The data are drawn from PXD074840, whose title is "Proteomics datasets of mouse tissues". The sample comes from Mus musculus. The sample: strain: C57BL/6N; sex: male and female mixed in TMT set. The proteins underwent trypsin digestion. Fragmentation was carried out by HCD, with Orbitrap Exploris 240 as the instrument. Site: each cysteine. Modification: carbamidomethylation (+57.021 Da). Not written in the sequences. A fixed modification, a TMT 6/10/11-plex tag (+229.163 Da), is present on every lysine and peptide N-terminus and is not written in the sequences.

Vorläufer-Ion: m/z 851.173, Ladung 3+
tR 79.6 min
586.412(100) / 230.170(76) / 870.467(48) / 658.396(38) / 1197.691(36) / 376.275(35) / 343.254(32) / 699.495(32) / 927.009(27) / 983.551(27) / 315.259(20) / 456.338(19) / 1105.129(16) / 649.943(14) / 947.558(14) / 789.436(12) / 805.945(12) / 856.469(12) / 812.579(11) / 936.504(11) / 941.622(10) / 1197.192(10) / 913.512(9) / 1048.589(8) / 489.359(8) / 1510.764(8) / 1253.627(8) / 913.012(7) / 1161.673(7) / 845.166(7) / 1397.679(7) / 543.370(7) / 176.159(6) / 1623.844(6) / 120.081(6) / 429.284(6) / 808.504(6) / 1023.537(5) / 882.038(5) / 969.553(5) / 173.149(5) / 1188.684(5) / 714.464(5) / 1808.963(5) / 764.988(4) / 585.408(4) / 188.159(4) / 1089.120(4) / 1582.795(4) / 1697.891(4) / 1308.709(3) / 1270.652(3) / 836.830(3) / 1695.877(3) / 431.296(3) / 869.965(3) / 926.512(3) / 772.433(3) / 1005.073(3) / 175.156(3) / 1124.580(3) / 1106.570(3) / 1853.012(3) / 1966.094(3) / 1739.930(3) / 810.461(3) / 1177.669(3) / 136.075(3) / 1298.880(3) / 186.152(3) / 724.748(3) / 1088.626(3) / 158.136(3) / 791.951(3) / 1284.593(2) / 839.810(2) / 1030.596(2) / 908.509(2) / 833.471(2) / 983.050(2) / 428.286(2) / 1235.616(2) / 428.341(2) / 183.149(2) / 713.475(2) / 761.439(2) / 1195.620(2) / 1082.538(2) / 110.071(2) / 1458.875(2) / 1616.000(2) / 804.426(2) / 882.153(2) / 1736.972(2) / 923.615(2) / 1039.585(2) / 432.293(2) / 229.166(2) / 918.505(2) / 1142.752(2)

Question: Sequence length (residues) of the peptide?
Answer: Residues: 16.

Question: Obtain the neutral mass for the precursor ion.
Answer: 2550.497 Da = 3 × (m/z − 1.00728).

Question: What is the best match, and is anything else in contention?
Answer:
  ILSDMFSTEKEILPLK, probability 99%

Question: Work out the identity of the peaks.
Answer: 376.275 y1, 489.359 y2, 586.412 y3, 699.495 y4, 812.579 y5, 941.622 y6, 1298.880 y7, 649.943 y7 2+, 714.464 y8 2+, 764.988 y9 2+, 1616.000 y10, 808.504 y10 2+, 882.038 y11 2+, 947.558 y12 2+, 1005.073 y13 2+, 1048.589 y14 2+, 1105.129 y15 2+, 343.254 b1, 456.338 b2, 543.370 b3, 658.396 b4, 789.436 b5, 936.504 b6, 1023.537 b7, 1124.580 b8, 1253.627 b9, 805.945 b10 2+, 1739.930 b11, 870.467 b11 2+, 1853.012 b12, 927.009 b12 2+, 1966.094 b13, 983.551 b13 2+, 1088.626 b15 2+, 923.615 y6-H2O, 1039.585 y14-H2O 2+, 1106.570 b8-H2O, 1235.616 b9-H2O, 315.259 a1, 428.341 a2, 761.439 a5, 908.509 a6, 845.166 prec-H2O 3+, 713.475 int. KEIL, 120.081 immonium F, 230.170 intact tag, 1089.120 b15 2+ M+1

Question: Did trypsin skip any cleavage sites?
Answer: Missed sites: 1, after K10.

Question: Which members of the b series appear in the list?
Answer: b1, b2, b3, b4, b5, b6, b7, b8, b9, b10, b11, b12, b13 and b15.

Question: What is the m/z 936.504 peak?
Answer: m/z 936.504 represents b6, namely the first 6 residues (ILSDMF), charge 1+.